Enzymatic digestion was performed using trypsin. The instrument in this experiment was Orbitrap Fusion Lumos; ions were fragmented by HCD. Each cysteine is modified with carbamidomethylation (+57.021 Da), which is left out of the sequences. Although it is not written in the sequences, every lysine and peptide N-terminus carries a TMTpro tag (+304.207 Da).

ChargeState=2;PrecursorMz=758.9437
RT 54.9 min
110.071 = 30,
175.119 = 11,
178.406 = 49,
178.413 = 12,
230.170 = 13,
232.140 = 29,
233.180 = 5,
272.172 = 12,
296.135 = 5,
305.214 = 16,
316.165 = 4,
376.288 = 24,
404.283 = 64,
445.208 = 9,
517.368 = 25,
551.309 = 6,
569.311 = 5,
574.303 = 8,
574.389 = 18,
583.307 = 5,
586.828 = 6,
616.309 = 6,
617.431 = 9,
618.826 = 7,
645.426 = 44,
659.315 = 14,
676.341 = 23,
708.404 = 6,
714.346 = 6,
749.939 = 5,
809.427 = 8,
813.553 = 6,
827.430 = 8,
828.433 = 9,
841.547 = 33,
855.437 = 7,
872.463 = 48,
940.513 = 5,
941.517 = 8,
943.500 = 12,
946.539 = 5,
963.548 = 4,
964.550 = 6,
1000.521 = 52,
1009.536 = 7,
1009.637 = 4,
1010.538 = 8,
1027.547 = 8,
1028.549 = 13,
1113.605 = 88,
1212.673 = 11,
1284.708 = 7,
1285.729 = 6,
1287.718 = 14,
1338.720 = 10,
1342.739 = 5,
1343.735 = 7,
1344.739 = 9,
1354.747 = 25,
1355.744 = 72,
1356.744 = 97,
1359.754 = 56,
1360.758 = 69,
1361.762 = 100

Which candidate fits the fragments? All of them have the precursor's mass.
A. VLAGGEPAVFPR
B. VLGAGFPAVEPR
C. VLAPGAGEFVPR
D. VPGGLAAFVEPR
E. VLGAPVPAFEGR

Select E (VLGAPVPAFEGR). b and y ion matches: 8 for A, 10 for B, 6 for C, 4 for D and 13 for E.

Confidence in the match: confident
Marked peaks:
175.119: y1
232.140: y2
305.214: intact tag
316.165: internal PAF
376.288: a1
404.283: b1
445.208: internal PAFE
517.368: b2
574.389: b3
617.431: a4
645.426: b4
659.315: y6-NH3
676.341: y6
749.939: precursor-H2O++
813.553: a6
841.547: b6
855.437: y8-NH3
872.463: y8
943.500: y9
1000.521: y10
1009.637: b8
1113.605: y11